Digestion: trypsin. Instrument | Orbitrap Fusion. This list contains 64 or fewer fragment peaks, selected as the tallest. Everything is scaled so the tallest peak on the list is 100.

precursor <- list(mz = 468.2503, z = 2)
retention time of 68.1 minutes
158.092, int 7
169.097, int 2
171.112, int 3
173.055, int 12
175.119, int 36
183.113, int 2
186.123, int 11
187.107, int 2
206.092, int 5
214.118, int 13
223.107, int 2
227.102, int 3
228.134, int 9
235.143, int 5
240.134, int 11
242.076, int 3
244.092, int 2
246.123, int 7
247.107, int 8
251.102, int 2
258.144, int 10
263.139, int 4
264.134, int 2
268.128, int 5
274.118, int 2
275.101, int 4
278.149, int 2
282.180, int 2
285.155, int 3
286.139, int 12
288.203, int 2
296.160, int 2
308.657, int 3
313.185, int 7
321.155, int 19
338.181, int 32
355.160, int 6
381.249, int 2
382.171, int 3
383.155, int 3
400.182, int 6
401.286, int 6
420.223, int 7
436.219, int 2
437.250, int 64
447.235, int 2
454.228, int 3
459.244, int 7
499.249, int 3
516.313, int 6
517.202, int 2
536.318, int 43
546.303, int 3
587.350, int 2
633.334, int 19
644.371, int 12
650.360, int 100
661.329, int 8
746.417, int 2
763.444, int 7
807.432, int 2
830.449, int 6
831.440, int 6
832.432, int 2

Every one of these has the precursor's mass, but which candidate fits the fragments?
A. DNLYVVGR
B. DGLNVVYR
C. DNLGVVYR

Choice B, DGLNVVYR.

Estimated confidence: 99%
Ions assigned: 175.119: y1, 338.181: y2, 437.250: y3, 536.318: y4, 650.360: y5, 763.444: y6, 173.055: b2, 286.139: b3, 400.182: b4, 499.249: b5, 158.092: y1-17, 321.155: y2-17, 420.223: y3-17, 633.334: y5-17, 746.417: y6-17, 268.128: b3-18, 382.171: b4-18, 383.155: b4-17, 258.144: a3, 459.244: p-18^2+, 171.112: int GL, 186.123: int NV-28, 214.118: int NV, 228.134: int LN, 235.143: int VY-28, 263.139: int VY, 285.155: int GLN, 313.185: int NVV